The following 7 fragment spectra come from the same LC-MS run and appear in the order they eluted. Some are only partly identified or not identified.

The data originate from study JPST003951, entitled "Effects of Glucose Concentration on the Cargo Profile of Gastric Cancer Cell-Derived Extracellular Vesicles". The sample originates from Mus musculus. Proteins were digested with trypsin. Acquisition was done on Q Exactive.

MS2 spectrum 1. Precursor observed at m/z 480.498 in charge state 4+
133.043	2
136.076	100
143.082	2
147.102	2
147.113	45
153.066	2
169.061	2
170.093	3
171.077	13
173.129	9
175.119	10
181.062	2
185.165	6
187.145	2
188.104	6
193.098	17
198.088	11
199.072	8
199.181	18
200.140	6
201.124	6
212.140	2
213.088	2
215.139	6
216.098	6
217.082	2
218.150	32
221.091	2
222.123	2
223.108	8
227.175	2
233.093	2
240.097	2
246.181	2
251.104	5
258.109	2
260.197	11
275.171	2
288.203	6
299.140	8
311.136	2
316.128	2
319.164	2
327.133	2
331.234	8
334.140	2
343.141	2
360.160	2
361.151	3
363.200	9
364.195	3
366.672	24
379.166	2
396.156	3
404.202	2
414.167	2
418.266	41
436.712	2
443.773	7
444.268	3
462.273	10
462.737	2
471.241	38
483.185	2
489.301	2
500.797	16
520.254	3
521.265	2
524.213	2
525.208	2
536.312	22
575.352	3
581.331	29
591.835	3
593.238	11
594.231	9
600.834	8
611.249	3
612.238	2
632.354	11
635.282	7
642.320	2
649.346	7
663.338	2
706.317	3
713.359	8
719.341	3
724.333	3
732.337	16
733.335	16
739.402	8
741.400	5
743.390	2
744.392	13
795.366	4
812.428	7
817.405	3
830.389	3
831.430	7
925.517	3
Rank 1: M(ox)KQSNNEANLREEVLK
Posterior probability: 90%
Could also be: none in contention
Mods: oxidation on M1 | Molecular formula: C78H135N25O29S | Share of listed intensity explained: 16%
Peak labels: [(147.113, "y1"), (212.140, "b2-CH4SO"), (260.197, "y2"), (360.160, "b6++"), (404.202, "b3"), (443.773, "y7++"), (500.797, "y8++"), (536.312, "y9++"), (591.835, "y10-H2O++"), (600.834, "y10++"), (649.346, "y11-NH3++"), (830.389, "b14++")]

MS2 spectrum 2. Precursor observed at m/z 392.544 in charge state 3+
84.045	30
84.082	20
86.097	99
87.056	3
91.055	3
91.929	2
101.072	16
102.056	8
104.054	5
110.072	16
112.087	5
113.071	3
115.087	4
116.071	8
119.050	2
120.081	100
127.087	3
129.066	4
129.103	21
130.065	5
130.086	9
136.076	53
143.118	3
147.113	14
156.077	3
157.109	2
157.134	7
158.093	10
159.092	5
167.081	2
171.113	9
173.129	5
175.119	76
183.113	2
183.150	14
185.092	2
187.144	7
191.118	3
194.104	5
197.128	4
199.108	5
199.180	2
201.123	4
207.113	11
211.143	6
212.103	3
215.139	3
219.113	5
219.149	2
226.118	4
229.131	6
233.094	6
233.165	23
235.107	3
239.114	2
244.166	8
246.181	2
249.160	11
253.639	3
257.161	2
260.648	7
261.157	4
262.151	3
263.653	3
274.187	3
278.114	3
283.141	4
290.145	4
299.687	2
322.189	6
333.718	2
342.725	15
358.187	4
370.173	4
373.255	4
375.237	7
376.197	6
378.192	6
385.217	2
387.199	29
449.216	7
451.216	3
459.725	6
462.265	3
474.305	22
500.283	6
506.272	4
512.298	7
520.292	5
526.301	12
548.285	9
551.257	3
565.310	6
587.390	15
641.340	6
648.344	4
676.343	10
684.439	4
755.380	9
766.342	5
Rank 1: YREVQLPDR
Posterior probability: 80%
Could also be: other (20%)
Peak labels: [(84.045, "immonium E-H2O"), (86.097, "immonium L/I"), (101.072, "immonium Q"), (102.056, "immonium E"), (112.087, "immonium R-NH3"), (136.076, "immonium Y"), (157.109, "y1-H2O"), (158.093, "y1-NH3"), (175.119, "y1"), (194.104, "y3++"), (290.145, "y2"), (370.173, "y3-NH3"), (387.199, "y3"), (449.216, "b3"), (500.283, "y4"), (520.292, "a4"), (548.285, "b4"), (648.344, "a5"), (676.343, "b5")]

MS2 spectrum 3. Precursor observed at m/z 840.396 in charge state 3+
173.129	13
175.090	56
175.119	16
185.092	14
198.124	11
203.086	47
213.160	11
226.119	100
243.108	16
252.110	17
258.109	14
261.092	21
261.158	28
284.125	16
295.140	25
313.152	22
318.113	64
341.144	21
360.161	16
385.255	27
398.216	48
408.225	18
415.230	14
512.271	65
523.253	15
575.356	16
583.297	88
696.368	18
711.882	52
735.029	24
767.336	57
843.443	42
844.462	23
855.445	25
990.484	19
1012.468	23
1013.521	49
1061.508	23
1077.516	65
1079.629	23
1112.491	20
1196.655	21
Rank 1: MADPQSIQESQNLSM(ox)FLANHNK
Posterior probability: 90%
Could also be: none in contention
Mods: oxidation on M15 | Molecular formula: C105H167N31O37S2 | Share of listed intensity explained: 45%
Peak labels: [(175.090, "a2"), (203.086, "b2"), (261.158, "y2"), (284.125, "internal ADP"), (295.140, "internal PQS-H2O"), (313.152, "internal PQS"), (318.113, "b3"), (341.144, "internal DPQ"), (398.216, "y3"), (583.297, "y5"), (843.443, "y7"), (990.484, "y8"), (1013.521, "y9-CH4SO"), (1077.516, "y9")]

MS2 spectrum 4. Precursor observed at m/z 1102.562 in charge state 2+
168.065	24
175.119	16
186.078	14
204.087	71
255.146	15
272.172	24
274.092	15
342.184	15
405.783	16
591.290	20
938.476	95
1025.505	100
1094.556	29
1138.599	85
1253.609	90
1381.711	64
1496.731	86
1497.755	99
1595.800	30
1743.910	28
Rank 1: LGFGSFVDKDISPFSYTAPR
Posterior probability: 90%
Could also be: none in contention
Mods: none | Molecular formula: C103H150N24O30 | Share of listed intensity explained: 67%
Peak labels: [(175.119, "y1"), (255.146, "y2-NH3"), (272.172, "y2"), (591.290, "b6-H2O"), (938.476, "y8"), (1025.505, "y9"), (1138.599, "y10"), (1253.609, "y11"), (1381.711, "y12"), (1496.731, "y13"), (1595.800, "y14")]

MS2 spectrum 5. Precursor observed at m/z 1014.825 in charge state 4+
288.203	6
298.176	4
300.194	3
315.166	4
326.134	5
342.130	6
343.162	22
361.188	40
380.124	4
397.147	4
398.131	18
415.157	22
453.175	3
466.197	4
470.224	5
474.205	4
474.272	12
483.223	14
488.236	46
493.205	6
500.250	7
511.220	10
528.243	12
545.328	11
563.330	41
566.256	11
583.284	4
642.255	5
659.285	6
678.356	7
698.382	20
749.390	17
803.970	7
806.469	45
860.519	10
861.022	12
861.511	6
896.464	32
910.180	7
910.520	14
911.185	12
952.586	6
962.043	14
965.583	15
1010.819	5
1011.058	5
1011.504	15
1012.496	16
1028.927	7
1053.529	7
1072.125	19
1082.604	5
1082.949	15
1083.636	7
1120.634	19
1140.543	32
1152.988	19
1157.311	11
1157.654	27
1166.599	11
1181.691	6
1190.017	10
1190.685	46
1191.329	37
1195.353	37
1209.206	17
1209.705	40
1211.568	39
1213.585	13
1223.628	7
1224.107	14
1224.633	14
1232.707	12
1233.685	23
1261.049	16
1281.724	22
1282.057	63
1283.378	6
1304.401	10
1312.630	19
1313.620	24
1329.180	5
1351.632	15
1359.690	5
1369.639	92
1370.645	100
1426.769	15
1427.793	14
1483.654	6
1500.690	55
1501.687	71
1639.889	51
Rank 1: NVFIIGATNRPDIIDPAILRPGRLDQLIYIPLPDEK
Posterior probability: 65%
Could also be: other (35%)
Peak labels: [(361.188, "b3"), (470.224, "y4-H2O"), (474.272, "b4"), (488.236, "y4"), (806.469, "y21+++"), (910.180, "b25+++"), (910.520, "b25+++ isotope"), (1082.604, "b29+++"), (1157.311, "y31+++"), (1157.654, "y31+++ isotope"), (1209.206, "y21++"), (1209.705, "y21++ isotope"), (1232.707, "y33+++"), (1261.049, "b34+++"), (1281.724, "y34+++"), (1282.057, "y34+++ isotope"), (1639.889, "b15")]

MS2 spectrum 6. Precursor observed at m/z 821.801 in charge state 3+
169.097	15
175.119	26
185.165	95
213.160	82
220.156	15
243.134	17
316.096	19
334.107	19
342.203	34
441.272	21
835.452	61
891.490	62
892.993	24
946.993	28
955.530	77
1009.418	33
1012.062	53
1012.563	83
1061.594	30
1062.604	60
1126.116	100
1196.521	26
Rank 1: VLEVLQLSDALRDDILPELGVR
Posterior probability: 90%
Could also be: none in contention
Mods: none | Molecular formula: C109H187N29O35 | Share of listed intensity explained: 72%
Peak labels: [(175.119, "y1"), (185.165, "a2"), (213.160, "b2"), (243.134, "internal LE"), (342.203, "b3"), (441.272, "b4"), (891.490, "y16++"), (946.993, "y17-NH3++"), (955.530, "y17++"), (1012.062, "y18++"), (1012.563, "y18++ isotope"), (1061.594, "y19++"), (1126.116, "y20++")]

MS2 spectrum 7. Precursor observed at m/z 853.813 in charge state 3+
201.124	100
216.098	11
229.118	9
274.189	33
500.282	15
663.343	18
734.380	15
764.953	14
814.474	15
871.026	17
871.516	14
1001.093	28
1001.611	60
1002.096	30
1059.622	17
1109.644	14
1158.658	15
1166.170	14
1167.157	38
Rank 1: DINTDFLLVVLRDVVLAYPEVR
Posterior probability: 90%
Could also be: none in contention
Mods: none | Molecular formula: C118H191N29O34 | Share of listed intensity explained: 61%
Peak labels: [(201.124, "a2"), (216.098, "internal NT"), (229.118, "b2"), (274.189, "y2"), (500.282, "y4"), (663.343, "y5"), (734.380, "y6"), (764.953, "y13++"), (814.474, "y14++"), (871.026, "y15++"), (1001.093, "y17++"), (1166.170, "y20++")]